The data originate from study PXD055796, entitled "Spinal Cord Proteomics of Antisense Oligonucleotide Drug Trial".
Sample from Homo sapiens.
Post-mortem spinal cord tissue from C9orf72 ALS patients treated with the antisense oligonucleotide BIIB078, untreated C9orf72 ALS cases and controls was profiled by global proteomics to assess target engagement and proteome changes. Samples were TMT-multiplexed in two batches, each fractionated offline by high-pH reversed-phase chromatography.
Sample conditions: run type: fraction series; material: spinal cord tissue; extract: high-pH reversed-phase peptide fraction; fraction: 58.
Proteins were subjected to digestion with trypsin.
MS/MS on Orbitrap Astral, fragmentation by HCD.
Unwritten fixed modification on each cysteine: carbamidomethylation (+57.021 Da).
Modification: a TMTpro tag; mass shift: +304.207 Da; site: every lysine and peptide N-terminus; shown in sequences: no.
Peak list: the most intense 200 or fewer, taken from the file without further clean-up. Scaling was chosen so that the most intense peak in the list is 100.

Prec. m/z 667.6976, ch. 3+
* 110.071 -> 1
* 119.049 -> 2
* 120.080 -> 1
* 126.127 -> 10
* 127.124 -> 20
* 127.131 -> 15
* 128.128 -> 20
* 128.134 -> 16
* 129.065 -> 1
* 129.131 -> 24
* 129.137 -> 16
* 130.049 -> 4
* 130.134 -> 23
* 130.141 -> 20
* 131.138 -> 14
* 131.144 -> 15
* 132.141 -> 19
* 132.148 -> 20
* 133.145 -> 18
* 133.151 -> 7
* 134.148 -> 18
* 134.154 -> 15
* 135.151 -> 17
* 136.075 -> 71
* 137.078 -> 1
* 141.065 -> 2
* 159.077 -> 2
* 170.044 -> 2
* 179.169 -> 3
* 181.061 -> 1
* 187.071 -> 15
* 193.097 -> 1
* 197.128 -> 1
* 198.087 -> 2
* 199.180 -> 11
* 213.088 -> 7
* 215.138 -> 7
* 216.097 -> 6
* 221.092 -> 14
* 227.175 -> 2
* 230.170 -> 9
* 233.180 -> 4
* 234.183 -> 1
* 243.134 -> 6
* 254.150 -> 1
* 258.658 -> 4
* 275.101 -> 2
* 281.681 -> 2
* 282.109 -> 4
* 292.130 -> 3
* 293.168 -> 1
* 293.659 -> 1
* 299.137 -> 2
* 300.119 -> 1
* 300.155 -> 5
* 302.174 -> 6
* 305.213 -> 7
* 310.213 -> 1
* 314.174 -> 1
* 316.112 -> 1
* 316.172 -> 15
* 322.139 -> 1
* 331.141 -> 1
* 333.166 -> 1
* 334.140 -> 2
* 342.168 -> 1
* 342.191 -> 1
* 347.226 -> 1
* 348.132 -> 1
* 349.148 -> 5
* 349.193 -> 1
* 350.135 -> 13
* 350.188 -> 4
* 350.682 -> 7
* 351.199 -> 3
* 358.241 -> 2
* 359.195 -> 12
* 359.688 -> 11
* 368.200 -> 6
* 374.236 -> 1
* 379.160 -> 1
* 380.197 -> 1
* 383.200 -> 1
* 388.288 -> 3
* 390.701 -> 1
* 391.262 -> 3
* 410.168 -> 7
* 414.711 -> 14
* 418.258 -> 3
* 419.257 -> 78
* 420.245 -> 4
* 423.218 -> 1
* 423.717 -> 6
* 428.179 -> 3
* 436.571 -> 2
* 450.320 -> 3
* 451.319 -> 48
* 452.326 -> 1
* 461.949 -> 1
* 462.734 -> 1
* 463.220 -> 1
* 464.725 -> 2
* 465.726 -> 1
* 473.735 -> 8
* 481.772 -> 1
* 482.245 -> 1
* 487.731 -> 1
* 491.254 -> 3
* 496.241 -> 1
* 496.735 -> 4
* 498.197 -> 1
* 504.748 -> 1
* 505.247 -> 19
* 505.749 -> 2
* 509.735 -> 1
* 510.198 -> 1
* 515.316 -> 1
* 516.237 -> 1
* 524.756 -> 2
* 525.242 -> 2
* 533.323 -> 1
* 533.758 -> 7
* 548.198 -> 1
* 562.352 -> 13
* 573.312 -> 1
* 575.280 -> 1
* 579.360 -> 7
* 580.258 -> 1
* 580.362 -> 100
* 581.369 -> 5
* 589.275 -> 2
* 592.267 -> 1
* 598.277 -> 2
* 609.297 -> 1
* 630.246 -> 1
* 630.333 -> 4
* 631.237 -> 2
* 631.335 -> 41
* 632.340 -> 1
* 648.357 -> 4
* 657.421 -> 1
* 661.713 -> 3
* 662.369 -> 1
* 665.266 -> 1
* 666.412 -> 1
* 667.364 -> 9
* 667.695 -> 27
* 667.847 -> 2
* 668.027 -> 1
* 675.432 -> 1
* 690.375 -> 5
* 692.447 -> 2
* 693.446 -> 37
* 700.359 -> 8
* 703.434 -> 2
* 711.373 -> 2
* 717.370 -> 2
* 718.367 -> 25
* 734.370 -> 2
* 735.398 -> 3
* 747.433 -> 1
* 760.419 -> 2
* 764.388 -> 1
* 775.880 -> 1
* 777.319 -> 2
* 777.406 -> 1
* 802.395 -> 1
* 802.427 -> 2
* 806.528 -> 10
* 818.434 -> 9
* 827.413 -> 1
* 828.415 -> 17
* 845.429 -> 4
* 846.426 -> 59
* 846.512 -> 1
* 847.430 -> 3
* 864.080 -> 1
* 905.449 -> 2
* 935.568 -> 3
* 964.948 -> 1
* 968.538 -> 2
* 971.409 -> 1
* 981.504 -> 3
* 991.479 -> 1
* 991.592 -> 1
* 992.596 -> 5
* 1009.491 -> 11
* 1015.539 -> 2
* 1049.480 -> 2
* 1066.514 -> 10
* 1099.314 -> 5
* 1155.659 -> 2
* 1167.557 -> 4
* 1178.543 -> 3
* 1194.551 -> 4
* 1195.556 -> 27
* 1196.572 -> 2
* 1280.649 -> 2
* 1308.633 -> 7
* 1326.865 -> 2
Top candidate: NPDSQYGELIEK
Confidence in the match: firm
Modified residues: only the fixed ones | Formula: C76[13C]14H143N17[15N]4O29 | Monoisotopic mass: 2000.0712 Da | Error: -0.1 ppm | Bonds covered: 10 of 11 | Source protein: UMP-CMP kinase (CMPK1, P30085) | Residues: 44-55 | Organism: Homo sapiens | Precursor neutral mass: 2000.071 Da | Residues whose order the peaks leave open: P2-D3
What each peak is:
mz,ion
451.32,y1
580.36,y2
693.45,y3
347.23,y3++
806.53,y4
935.57,y5
992.60,y6
1155.66,y7
419.26,b1
631.34,b3
718.37,b4
846.43,b5
1009.49,b6
1066.51,b7
1195.56,b8
1308.63,b9
562.35,y2-H2O
281.68,y2-H2O++
675.43,y3-H2O
700.36,b4-H2O
828.42,b5-H2O
991.48,b6-H2O
1049.48,b7-NH3
391.26,a1
690.38,a4
818.43,a5
1167.56,a8
1280.65,a9
667.70,precursor+++
159.08,internal GE-CO
187.07,internal GE
193.10,internal YG-CO
198.09,internal SQ-H2O
199.18,internal LI-CO
213.09,internal PD
215.14,internal EL-CO
216.10,internal SQ
221.09,internal YG
227.18,internal LI
243.13,internal EL
282.11,internal PDS-H2O
292.13,internal QY
300.12,internal PDS
300.16,internal GEL
349.15,internal QYG
350.14,internal YGE
379.16,internal SQY
428.18,internal PDSQ
463.22,internal YGEL
136.08,imm Y
305.21,whole tag
126.13,reporter ion
127.12,reporter ion
127.13,reporter ion
128.13,reporter ion
128.13,reporter ion
129.13,reporter ion
129.14,reporter ion
130.13,reporter ion
130.14,reporter ion
131.14,reporter ion
131.14,reporter ion
132.14,reporter ion
132.15,reporter ion
133.15,reporter ion
133.15,reporter ion
134.15,reporter ion
134.15,reporter ion
135.15,reporter ion
137.08,imm Y 13C
452.33,y1 13C
581.37,y2 13C
632.34,b3 13C
668.03,precursor+++ 13C
847.43,b5 13C